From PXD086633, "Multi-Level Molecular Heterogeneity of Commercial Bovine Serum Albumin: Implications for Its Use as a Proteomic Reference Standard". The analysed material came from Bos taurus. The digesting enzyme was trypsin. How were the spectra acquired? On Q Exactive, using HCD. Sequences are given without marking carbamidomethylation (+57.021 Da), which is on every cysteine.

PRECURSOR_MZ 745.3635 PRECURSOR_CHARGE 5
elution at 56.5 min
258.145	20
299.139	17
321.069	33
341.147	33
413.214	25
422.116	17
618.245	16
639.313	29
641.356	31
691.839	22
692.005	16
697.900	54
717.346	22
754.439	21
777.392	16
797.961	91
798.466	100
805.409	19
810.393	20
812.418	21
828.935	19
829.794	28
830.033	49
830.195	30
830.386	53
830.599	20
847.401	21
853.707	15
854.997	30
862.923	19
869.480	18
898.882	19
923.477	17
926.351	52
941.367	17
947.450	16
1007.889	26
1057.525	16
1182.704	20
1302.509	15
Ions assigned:
ion	m/z
y2-H2O+	258.15
b2+	321.07
y3+	413.21
b3+	422.12
y10++	641.36
y11++	697.90
y12++	754.44
y13++	797.96
y13++ 13C	798.47
b15++	926.35
b16++	1007.89
Proposed sequence: CCTKPESERMPCAEDYLSLILNRLCVLHEK with an M+1 precursor
Assignment confidence: 0.90
Could also be: none in contention
Elemental formula: C156H257N45O50S5
Bond coverage: 9 of 29
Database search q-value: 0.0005
Species: Bos taurus
Neutral mass: 3721.781 Da (M+1 peak)
Residues whose order the peaks leave open: K4-D15, L21-L27, H28-K30